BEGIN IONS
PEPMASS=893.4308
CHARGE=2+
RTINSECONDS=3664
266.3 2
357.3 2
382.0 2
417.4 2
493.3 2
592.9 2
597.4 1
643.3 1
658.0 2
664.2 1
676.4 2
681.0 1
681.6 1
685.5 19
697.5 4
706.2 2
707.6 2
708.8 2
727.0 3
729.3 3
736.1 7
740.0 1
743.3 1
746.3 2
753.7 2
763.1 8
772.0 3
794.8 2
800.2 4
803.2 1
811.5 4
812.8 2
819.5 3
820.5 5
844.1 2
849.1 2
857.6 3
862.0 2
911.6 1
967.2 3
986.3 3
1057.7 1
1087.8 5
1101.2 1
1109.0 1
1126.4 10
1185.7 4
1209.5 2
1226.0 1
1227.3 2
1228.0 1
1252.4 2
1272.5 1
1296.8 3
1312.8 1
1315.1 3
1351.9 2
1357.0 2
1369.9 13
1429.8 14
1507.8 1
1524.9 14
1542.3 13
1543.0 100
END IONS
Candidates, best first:
- VSETPGQTEQKEDLPQ: confident
Modifications: none
Elemental formula: C74H120N20O31
Calculated monoisotopic mass: 1784.8428 Da
Matched intensity: 63%
Bond coverage: 9 of 15
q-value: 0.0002
Protein: Glycophorin B (gypb, D5MTL9)
Residues: 71-86
Species: Bos taurus
Precursor neutral mass: 1784.847 Da
Residues the ladder does not order: V1-E3, P5-Q7, T8-E9, E12-D13
Peak annotations:
y12-H2O^2 676.4
y12^2 685.5
y13-H2O^2 727.0
y6 729.3
y13^2 736.1
b14^2 772.0
b15^2 820.5
y7 857.6
y9 1087.8
b11 1185.7
b12-H2O 1296.8
y12-H2O 1351.9
y12 1369.9
b13 1429.8
b14-H2O 1524.9
b14 1543.0

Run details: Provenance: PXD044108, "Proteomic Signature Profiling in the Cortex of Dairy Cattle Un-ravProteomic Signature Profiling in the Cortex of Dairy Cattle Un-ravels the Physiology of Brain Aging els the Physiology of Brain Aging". Derived from Bos taurus. Sample conditions: material: brain cortex; health: healthy; treatment: aged (16-24 years). Proteins were digested with trypsin. Setup: LTQ Orbitrap, CID. The fragment scans are low resolution (about ±0.5 m/z).